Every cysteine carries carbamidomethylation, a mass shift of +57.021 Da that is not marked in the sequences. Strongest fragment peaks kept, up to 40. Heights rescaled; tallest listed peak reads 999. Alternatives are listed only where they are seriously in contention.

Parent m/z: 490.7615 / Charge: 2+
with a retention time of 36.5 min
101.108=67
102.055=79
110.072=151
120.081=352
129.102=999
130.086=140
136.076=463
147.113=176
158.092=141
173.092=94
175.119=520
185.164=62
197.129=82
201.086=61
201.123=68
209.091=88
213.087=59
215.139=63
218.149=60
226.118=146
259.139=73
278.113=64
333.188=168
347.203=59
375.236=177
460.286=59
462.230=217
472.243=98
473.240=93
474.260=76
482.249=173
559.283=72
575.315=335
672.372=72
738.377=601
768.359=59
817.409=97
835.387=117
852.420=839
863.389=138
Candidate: KNYLETGR - secure, 99%
Modifications: none | Chemical formula: C42H69N13O14 | Calculated mass: 979.5087 Da | Matched intensity: 53% | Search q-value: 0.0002 | Protein's organism: Mus musculus
Marked peaks:
101.108 → a1
102.055 → imm E
136.076 → imm Y
158.092 → y1-NH3
175.119 → y1
226.118 → b2-NH3
278.113 → internal NY
333.188 → y3
462.230 → y4
482.249 → prec-NH3++
575.315 → y5
738.377 → y6
835.387 → y7-NH3
852.420 → y7

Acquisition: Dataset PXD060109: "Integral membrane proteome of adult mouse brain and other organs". Taxonomy: Mus musculus. Sample conditions: genotype: wild type; material: intestine; extract: integral membrane fraction (carbonate-extracted); time: adult. Proteins were subjected to digestion with trypsin.